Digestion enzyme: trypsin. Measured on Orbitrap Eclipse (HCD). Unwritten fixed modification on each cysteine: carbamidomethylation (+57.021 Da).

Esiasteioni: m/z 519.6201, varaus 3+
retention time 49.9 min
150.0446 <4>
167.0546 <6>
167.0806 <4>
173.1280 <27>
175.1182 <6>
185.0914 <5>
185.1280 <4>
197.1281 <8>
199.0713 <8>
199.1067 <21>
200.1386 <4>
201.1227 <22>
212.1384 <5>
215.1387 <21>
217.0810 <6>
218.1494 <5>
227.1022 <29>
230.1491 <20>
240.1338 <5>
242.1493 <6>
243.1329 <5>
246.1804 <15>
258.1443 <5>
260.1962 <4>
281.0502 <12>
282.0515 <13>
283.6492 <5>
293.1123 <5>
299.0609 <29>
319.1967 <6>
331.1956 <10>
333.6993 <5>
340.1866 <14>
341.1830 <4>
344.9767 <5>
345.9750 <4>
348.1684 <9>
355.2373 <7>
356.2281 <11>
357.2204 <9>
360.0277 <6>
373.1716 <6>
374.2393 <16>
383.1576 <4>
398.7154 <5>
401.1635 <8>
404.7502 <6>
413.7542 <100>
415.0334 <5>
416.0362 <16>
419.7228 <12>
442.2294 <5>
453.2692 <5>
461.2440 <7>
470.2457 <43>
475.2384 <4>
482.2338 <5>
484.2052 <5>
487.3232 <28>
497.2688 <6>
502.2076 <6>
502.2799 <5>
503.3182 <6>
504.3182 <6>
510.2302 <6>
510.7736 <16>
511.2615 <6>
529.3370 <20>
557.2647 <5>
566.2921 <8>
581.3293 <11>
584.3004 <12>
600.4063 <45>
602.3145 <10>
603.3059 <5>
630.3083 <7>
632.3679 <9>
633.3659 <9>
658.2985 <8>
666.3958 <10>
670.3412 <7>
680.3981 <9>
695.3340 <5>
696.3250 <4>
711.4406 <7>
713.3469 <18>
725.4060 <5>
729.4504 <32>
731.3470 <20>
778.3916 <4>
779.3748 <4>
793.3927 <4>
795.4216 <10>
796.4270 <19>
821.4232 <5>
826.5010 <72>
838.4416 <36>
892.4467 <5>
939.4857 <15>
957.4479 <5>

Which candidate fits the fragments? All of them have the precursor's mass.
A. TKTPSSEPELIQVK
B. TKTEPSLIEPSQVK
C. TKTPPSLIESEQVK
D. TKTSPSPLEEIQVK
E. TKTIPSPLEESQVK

The peptide is TKTPSSEPELIQVK (A). Matched ions (b and y): 12 for A, 4 for B, 5 for C, 7 for D and 5 for E.

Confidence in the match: 99%
Marked peaks: 246.1804 is y2 +VK, 374.2393 is y3 +Q, 487.3232 is y4 +I, 600.4063 is y5 +L, 729.4504 is y6 +E, 826.5010 is y7 +P, 413.7542 is y7++, 230.1491 is b2 +TK, 331.1956 is b3 +T, 258.1443 is b5++ +PS, 602.3145 is b6 +S, 957.4479 is b9 +EPE, 356.2281 is y3-H2O, 711.4406 is y6-H2O, 404.7502 is y7-H2O++, 212.1384 is b2-H2O, 497.2688 is b5-H2O, 584.3004 is b6-H2O, 713.3469 is b7-H2O, 340.1866 is internal PEL, 373.1716 is internal TPSS, 401.1635 is internal PSSE, 453.2692 is internal PELI, 581.3293 is internal PELIQ, 680.3981 is internal PELIQV